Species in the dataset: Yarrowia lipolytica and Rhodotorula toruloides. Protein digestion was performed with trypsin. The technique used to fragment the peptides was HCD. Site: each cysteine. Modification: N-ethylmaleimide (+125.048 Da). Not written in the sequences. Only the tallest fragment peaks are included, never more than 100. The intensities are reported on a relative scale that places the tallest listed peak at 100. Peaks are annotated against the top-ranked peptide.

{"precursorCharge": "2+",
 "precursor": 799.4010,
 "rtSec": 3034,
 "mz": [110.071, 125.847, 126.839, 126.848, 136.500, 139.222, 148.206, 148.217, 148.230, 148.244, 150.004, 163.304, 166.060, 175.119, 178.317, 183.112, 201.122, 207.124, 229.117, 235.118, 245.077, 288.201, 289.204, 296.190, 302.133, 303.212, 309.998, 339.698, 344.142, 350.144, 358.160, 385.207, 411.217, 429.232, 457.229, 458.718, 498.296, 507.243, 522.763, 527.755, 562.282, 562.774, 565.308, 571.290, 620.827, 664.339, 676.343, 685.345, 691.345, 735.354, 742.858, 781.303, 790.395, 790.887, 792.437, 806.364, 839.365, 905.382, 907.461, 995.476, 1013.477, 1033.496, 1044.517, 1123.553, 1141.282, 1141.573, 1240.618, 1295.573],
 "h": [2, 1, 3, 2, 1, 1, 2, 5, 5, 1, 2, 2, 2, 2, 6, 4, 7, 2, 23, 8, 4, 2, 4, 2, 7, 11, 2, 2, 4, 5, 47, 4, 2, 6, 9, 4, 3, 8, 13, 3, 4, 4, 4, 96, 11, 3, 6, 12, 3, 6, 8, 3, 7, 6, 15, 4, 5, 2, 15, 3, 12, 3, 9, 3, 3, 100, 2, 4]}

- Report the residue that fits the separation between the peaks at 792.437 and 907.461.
  It works out to 115.024, which fits aspartate (D) (residue mass 115.027).

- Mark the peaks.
  y_2 +RK	303.21
y_4 +FD	565.31
y_6 +NL	792.44
y_7 +D	907.46
y_8 +H	1044.52
y_8++	522.76
y_9 +P	1141.57
y_9++	571.29
y_10++ +V	620.83
y_11++ +E	685.35
y_12++ +D	742.86
b_2 +LD	229.12
b_3 +E	358.16
b_4 +V	457.23
b_6 +PH	691.35
b_7 +D	806.36
b_9 +NL	1033.50
b_11 +FD	1295.57
y_9-H2O	1123.55
y_9-H2O++	562.28
y_9-NH3++	562.77
y_11-H2O++	676.34
a_2	201.12
a_4	429.23
precursor-H2O++	790.40
precursor-NH3++	790.89
int. PH-CO	207.12
int. PH	235.12
int. DE	245.08
int. DEV	344.14
int. PHD	350.14
imm(H)	110.07

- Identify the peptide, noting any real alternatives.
  LDEVPHDNLFDRK
Probability: 99%
Alternatives: none in contention

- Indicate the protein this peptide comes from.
  Chaperonin Cpn60/TCP-1 family (Rt10032_c09g3868, A0A511KHJ6, Rhodotorula toruloides), residues 481 to 493; the same sequence is also encoded elsewhere (other genes: 3).

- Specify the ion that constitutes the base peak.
  m/z 1141.573 corresponds to y_9, i.e. the last 9 residues (PHDNLFDRK), charge 1+.

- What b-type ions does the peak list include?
  b2, b3, b4, b6, b7, b9 and b11.

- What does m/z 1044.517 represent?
  m/z 1044.517, ion y_8, the last 8 residues (HDNLFDRK), charge 1+.